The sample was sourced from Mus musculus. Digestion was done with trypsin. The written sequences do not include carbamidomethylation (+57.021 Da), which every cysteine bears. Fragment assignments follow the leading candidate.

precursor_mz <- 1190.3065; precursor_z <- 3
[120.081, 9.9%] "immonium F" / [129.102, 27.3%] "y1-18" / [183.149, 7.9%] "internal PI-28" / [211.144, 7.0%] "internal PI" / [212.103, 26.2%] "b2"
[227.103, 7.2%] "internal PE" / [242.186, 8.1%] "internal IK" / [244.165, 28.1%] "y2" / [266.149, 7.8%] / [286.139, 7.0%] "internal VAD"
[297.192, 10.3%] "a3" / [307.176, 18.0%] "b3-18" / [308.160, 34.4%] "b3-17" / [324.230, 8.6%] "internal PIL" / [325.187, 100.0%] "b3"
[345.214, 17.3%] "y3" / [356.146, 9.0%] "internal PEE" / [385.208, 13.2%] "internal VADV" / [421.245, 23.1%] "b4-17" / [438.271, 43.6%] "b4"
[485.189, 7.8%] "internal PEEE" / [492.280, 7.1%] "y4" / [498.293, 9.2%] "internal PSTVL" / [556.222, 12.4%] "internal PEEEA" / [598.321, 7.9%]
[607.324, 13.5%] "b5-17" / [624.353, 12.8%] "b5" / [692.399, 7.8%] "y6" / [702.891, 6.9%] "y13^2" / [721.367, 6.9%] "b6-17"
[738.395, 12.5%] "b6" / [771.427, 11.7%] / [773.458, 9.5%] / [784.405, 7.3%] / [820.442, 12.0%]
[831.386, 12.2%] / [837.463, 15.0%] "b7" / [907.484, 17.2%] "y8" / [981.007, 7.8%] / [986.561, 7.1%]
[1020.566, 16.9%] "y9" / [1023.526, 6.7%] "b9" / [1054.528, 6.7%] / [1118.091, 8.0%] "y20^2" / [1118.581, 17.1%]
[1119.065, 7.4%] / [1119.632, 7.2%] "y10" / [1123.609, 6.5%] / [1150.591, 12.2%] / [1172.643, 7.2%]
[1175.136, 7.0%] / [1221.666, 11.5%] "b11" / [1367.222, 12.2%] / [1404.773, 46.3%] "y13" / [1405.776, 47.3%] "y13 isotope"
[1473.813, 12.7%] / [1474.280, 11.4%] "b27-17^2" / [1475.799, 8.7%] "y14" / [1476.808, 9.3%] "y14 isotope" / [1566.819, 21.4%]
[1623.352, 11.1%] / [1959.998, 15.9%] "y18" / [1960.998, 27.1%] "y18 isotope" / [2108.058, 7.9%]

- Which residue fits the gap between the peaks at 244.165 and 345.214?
  Difference 101.049, in line with threonine (T) (residue mass 101.048).

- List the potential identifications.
  NPILWNVADVVIKFPEEEAPSTVLSQSLFTPK
ID confidence: almost certain, 99%

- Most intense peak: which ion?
  You are looking at b3 at m/z 325.187, which corresponds to the first 3 residues (NPI), charge 1+.

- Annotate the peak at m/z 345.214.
  The signal at m/z 345.214 is annotated y3: the last 3 residues (TPK), charge 1+.

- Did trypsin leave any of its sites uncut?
  Yes: after K13 (1 in all).